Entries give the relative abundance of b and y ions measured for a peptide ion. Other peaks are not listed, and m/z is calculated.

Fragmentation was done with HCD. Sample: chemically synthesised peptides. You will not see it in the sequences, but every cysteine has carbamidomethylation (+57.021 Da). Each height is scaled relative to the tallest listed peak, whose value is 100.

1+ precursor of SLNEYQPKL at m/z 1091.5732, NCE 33
201.123/20 (b2)
260.197/34 (y2)
315.166/37 (b3)
357.250/100 (y3)
444.209/74 (b4)
485.308/11 (y4)
607.272/33 (b5)
648.372/12 (y5)
735.331/13 (b6)
777.414/5 (y6)
891.457/6 (y7)

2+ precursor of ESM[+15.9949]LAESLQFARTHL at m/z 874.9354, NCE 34
132.102/2 (y1)
217.082/6 (b2)
269.161/21 (y2)
364.117/57 (b3)
370.208/8 (y3)
436.741/2 (y7(2+))
477.201/12 (b4)
526.310/19 (y4)
536.799/4 (y9(2+))
548.238/9 (b5)
597.347/29 (y5)
601.320/4 (y10(2+))
636.838/8 (y11(2+))
677.281/3 (b6)
693.380/7 (y12(2+))
744.415/50 (y6)
766.898/4 (y13(2+))
872.474/58 (y7)
985.558/38 (y8)
1072.590/89 (y9)
1201.632/100 (y10)
1272.670/86 (y11)
1379.662/3 (b12)
1385.754/27 (y12)
1480.710/3 (b13)

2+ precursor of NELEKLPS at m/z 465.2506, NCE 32
203.103/100 (y2)
244.093/39 (b2)
316.187/19 (y3)
343.708/2 (y6(2+))
357.177/14 (b3)
444.282/10 (y4)
486.219/7 (b4)
573.324/21 (y5)
614.314/3 (b5)
686.408/8 (y6)
727.398/12 (b6)

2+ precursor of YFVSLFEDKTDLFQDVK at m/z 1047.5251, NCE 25
147.113/30 (y1)
246.181/100 (y2)
311.139/78 (b2)
361.208/40 (y3)
410.207/32 (b3)
489.267/29 (y4)
497.239/21 (b4)
610.324/23 (b5)
636.335/31 (y5)
749.419/67 (y6)
842.925/82 (y14(2+))
892.459/75 (y15(2+))
924.938/50 (b15(2+))
965.494/49 (y8)
965.993/18 (y16(2+))
1093.589/100 (y9)
1208.616/50 (y10)
1337.658/50 (y11)
1345.631/35 (b11)
1458.715/30 (b12)
1484.727/92 (y12)
1597.811/18 (y13)
1684.843/23 (y14)
1848.869/42 (b15)

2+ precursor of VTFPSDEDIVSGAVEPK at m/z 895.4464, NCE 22
147.113/5 (y1)
201.123/3 (b2)
244.166/11 (y2)
373.208/5 (y3)
600.335/3 (y6)
687.367/8 (y7)
721.854/100 (y14(2+))
786.436/8 (y8)
795.388/71 (y15(2+))
1014.547/5 (y10)
1143.589/3 (y11)
1345.648/3 (y13)
1442.701/26 (y14)
1546.727/3 (b15)

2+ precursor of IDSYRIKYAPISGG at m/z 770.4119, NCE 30
133.061/3 (y2)
220.093/26 (y3)
229.118/23 (b2)
316.150/5 (b3)
333.177/5 (y4)
430.230/100 (y5)
501.267/29 (y6)
520.282/3 (b8(2+))
555.801/19 (b9(2+))
604.327/38 (b10(2+))
612.840/4 (y11(2+))
635.315/13 (b5)
656.356/44 (y12(2+))
660.869/52 (b11(2+))
664.330/4 (y7)
704.385/25 (b12(2+))
713.870/6 (y13(2+))
732.896/9 (b13(2+))
748.399/14 (b6)
792.425/7 (y8)
876.494/28 (b7)
905.509/4 (y9)
1039.557/27 (b8)
1110.594/94 (b9)
1207.647/9 (b10)
1311.706/4 (y12)
1320.731/7 (b11)
1426.733/3 (y13)

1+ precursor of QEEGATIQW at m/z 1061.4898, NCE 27
258.108/52 (b2)
333.156/100 (y2)
387.151/54 (b3)
444.173/24 (b4)
515.210/63 (b5)
616.257/76 (b6)
729.341/72 (b7)
857.400/46 (b8)

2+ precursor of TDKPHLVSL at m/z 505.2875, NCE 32
110.071/2 (immonium H)
132.102/28 (y1)
217.082/26 (b2)
219.134/100 (y2)
290.148/16 (b5(2+))
318.202/6 (y3)
345.177/2 (b3)
346.690/63 (b6(2+))
396.224/20 (b7(2+))
397.250/5 (y7(2+))
431.286/2 (y4)
439.740/17 (b8(2+))
454.764/4 (y8(2+))
568.345/6 (y5)
579.289/52 (b5)
665.398/24 (y6)
692.373/42 (b6)
791.441/37 (b7)
793.493/13 (y7)
878.473/6 (b8)
908.520/7 (y8)

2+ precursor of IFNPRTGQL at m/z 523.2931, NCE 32
132.102/4 (y1)
261.160/25 (b2)
336.195/2 (y6(2+))
375.203/5 (b3)
457.746/1 (b8(2+))
574.331/3 (y5)
671.383/80 (y6)
785.426/100 (y7)
786.426/32 (b7)
914.484/4 (b8)
932.495/41 (y8)

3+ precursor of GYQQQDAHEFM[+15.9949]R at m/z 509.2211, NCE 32
175.119/44 (y1)
221.092/100 (b2)
235.115/61 (y3(2+))
322.154/17 (y2)
349.151/22 (b3)
368.166/89 (y5(2+))
403.684/100 (y6(2+))
461.198/61 (y7(2+))
469.223/56 (y3)
477.209/6 (b4)
525.227/47 (y8(2+))
589.256/42 (y9(2+))
598.265/97 (y4)
605.268/8 (b5)
653.286/36 (y10(2+))
735.324/50 (y5)
806.361/28 (y6)
921.388/31 (y7)
1049.447/19 (y8)